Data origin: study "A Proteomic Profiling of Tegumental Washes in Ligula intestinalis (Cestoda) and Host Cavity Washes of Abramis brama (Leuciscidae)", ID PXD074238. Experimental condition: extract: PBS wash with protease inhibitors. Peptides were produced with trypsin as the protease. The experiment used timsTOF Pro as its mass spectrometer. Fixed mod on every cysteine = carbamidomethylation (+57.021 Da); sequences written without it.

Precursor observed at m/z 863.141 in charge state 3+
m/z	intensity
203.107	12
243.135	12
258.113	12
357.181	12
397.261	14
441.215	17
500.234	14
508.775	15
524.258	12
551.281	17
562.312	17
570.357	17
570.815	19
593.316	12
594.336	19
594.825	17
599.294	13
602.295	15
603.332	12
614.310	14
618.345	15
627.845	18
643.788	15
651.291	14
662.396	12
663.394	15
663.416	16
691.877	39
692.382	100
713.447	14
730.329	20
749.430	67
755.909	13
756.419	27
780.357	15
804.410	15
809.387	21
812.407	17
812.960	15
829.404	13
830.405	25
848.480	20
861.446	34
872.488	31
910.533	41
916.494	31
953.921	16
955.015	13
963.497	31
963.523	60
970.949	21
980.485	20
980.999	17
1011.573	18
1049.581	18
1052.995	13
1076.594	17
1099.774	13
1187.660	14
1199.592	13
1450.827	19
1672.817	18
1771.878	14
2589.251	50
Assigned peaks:
692.382: b12^2 isotope
749.430: y6
963.523: y8
910.533: b8
691.877: b12^2
861.446: b15-17^2
570.815: b10^2
1011.573: b9
1076.594: y9
663.394: y5 isotope
618.345: b11-18^2
500.234: internal ELEQ
755.909: b13^2
662.396: y5
243.135: b4^2
Call: KLENLQALTELEQLDVSFNLLR selected as M+1 85%
Modifications: none
Chemical formula: C115H192N30O37
Calculated mass: 2585.4065 Da
Bond coverage: 9 of 21
Precursor neutral mass: 2586.401 Da (M+1 peak)
Order not fixed by the main ion series: K1-N4, L5-L8, L11-E12, D15-V16, F18-R22